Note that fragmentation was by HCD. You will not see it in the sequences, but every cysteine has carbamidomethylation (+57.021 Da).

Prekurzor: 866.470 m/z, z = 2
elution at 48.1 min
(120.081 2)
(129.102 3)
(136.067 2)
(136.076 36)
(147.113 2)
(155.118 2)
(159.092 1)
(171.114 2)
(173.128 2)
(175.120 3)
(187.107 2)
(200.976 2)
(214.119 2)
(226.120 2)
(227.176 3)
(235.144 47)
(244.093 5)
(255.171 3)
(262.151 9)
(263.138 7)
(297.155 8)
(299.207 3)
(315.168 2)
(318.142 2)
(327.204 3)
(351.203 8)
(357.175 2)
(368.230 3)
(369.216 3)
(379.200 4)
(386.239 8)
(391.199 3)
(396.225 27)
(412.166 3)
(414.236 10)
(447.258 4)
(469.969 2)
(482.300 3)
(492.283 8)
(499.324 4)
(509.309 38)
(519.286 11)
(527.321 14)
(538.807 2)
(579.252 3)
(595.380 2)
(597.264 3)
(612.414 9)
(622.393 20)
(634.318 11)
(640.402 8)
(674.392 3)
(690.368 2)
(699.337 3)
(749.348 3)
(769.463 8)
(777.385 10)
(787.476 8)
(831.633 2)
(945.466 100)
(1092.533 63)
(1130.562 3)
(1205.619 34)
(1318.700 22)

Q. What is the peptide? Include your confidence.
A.
* SLGGVLLFPVDDKESR (prob. 99%)

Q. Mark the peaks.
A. 120.081 -> immonium F, 171.114 -> int LG, 173.128 -> a2, 175.120 -> y1, 214.119 -> int GGV, 227.176 -> int LL, 262.151 -> y2, 297.155 -> b4-18, 315.168 -> b4, 327.204 -> int LGGV, 386.239 -> a5, 391.199 -> y3, 396.225 -> b5-18, 414.236 -> b5, 499.324 -> a6, 509.309 -> b6-18, 519.286 -> y4, 527.321 -> b6, 612.414 -> a7, 622.393 -> b7-18, 634.318 -> y5, 640.402 -> b7, 749.348 -> y6, 769.463 -> b8-18, 787.476 -> b8, 945.466 -> y8, 1092.533 -> y9, 1205.619 -> y10, 1318.700 -> y11